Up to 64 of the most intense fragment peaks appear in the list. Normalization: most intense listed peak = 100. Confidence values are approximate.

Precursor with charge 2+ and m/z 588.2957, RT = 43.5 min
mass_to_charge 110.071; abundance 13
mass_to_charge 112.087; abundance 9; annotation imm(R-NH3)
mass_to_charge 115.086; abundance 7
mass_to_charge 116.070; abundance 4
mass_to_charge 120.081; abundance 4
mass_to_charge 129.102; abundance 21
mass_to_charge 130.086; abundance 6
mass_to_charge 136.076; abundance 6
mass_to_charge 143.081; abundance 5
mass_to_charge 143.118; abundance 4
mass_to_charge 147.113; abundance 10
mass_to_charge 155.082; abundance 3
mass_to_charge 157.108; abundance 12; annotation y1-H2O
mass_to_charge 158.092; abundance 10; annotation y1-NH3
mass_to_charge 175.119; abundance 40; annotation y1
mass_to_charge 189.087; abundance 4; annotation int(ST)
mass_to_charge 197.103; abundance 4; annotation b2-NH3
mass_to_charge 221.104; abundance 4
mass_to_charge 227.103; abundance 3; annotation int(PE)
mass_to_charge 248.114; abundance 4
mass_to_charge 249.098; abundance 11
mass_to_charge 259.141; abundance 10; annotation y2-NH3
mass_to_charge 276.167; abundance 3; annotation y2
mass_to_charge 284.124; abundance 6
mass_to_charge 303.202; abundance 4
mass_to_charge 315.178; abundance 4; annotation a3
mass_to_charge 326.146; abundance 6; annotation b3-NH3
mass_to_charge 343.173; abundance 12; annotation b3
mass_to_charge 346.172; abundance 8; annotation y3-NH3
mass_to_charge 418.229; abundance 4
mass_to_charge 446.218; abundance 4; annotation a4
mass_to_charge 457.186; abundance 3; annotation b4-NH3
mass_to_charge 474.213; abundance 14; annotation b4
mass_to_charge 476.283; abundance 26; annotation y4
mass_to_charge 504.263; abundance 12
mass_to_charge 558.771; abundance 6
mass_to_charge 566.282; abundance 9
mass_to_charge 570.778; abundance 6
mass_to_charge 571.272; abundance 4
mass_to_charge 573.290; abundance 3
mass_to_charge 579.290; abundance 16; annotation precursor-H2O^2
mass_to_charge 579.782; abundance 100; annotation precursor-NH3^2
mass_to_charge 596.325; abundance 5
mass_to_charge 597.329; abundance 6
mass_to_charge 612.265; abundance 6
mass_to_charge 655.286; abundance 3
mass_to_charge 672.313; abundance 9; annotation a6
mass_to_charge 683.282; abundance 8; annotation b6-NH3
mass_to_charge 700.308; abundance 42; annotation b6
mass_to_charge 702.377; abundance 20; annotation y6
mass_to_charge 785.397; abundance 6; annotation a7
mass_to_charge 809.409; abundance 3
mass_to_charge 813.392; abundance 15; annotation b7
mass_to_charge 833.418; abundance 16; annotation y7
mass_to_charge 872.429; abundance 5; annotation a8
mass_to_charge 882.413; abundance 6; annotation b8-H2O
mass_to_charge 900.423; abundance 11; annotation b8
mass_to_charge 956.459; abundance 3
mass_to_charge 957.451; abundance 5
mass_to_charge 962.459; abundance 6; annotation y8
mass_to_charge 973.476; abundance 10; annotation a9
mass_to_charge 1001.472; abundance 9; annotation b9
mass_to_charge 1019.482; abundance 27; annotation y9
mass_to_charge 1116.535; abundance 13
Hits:
1. RGEMPELSTR [99%]
Modifications: none
Chemical formula: C47H82N16O17S
Precursor error: +0.3 ppm
Backbone bonds with an ion: 8 of 9
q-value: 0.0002
Observed mass: 1174.577 Da
Residues whose order the peaks leave open: P5-E6

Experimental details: The digestion used trypsin. Measured on Orbitrap Exploris 480 (HCD).